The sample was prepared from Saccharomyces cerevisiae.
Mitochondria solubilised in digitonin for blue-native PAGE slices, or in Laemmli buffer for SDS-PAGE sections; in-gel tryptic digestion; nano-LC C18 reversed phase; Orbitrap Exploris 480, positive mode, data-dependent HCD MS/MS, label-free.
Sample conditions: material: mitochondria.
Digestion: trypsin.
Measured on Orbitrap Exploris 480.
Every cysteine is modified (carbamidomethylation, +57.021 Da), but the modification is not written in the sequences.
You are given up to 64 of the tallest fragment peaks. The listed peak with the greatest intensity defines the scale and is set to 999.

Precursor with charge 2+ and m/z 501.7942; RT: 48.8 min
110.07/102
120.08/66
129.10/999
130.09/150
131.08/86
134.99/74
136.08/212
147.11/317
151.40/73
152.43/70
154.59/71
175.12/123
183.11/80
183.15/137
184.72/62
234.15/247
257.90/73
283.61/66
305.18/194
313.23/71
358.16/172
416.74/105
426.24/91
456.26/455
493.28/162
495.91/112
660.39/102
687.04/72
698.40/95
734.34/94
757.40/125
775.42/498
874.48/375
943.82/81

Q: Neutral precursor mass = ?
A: The m/z less the proton mass (1.00728), all multiplied by 2, is 1001.574 Da.

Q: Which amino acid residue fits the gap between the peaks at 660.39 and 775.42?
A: The difference is 115.03, which corresponds to aspartate (D), residue mass 115.03.

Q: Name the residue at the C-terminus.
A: Lysine (K)

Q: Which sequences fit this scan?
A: KVDELIASK, probability 99%

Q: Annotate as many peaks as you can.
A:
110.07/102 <?>
120.08/66 <?>
129.10/999 <y1-H2O>
130.09/150 <y1-NH3>
131.08/86 <?>
134.99/74 <?>
136.08/212 <?>
147.11/317 <y1>
151.40/73 <?>
152.43/70 <?>
154.59/71 <?>
175.12/123 <?>
183.11/80 <?>
183.15/137 <?>
184.72/62 <?>
234.15/247 <y2>
257.90/73 <?>
283.61/66 <?>
305.18/194 <y3>
313.23/71 <?>
358.16/172 <internal-DEL>
416.74/105 <?>
426.24/91 <?>
456.26/455 <?>
493.28/162 <prec-NH3²⁺>
495.91/112 <?>
660.39/102 <y6>
687.04/72 <?>
698.40/95 <b6>
734.34/94 <?>
757.40/125 <y7-H2O>
775.42/498 <y7>
874.48/375 <y8>
943.82/81 <?>

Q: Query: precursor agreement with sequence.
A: -1.9 ppm, based on a calculated m/z of 501.7951.

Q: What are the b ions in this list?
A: b6.

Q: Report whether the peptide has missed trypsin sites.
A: No cut occurred after K1, so the count is 1.

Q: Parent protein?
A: Large ribosomal subunit protein mL59 (MRPL25, P23369), residues 128 to 136.